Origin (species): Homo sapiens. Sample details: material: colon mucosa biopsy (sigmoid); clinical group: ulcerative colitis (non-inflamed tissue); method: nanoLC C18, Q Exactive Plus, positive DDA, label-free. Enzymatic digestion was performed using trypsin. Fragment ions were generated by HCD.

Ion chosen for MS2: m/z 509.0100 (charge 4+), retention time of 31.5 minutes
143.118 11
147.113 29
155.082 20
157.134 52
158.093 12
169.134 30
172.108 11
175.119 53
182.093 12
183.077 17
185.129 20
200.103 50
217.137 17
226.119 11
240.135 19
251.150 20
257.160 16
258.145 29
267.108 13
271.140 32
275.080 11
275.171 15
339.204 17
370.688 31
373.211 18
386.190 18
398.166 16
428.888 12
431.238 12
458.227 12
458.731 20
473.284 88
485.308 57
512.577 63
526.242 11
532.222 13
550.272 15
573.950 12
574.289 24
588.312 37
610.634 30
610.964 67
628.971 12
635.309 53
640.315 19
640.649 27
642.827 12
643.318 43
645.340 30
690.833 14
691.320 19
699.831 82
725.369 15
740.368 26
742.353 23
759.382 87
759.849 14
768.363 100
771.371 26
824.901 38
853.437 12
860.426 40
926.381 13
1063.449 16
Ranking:
- LAQALHEMREQHDAQVR selected as M+1	probable, 90%
Modifications: none
Share of listed intensity explained: 54%
Protein match: Lamin-B1 (LMNB1, P20700)
Protein's organism: Homo sapiens
Measured neutral mass: 2032.011 Da (M+1 peak)
Order not fixed by the main ion series: M8-Q11, A14-V16
Interpreted peaks:
  768.363 y12++
  473.284 y4
  699.831 y11++
  512.577 y12+++
  175.119 y1
  635.309 y10++
  157.134 a2
  200.103 internal AQ
  860.426 y14++
  824.901 y13++
  588.312 y5
  271.140 internal AQA
  640.649 y16+++ M+1
  771.371 b13-H2O++
  574.289 y14+++ M+1
  251.150 internal LH
  185.129 b2
  691.320 y11-NH3++
  640.315 y16+++
  257.160 y2-NH3
  550.272 y13+++
  725.369 y6
  690.833 y11-H2O++
  759.849 y12-NH3++
  267.108 internal HE
  573.950 y14+++
  158.093 y1-NH3
  172.108 internal AQ-CO